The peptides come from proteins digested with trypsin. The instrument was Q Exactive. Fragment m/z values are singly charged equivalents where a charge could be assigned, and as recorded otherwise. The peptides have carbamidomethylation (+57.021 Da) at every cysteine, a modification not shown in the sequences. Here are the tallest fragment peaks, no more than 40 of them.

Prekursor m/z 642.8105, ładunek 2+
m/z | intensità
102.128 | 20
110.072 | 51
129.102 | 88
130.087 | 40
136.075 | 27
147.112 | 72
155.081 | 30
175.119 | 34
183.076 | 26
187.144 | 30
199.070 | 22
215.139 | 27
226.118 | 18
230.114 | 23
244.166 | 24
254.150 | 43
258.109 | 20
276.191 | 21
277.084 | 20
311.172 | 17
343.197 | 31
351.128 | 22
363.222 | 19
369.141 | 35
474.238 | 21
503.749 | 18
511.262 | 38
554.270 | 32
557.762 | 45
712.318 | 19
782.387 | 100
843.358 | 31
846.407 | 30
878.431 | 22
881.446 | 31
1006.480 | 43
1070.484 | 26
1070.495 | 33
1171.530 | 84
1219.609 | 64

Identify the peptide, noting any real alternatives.
1) LTGAVMHHGSM[+15.9949]K	85%
2) LTGAVM[+15.9949]HHGSMK	10%

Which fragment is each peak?
y(1)-H2O at 129.102; y(11) at 1171.530; y(1) at 147.112; immonium H at 110.072; y(10)-CH4SO at 1006.480; b(3)-H2O at 254.150; y(1)-NH3 at 130.087; y(5)-CH4SO at 511.262; y(7) at 843.358; b(4) at 343.197; a(2) at 187.144; b(2) at 215.139; y(10) at 1070.484; a(3) at 244.166; int TGA at 230.114; y(8)-CH4SO at 878.431; y(6) at 712.318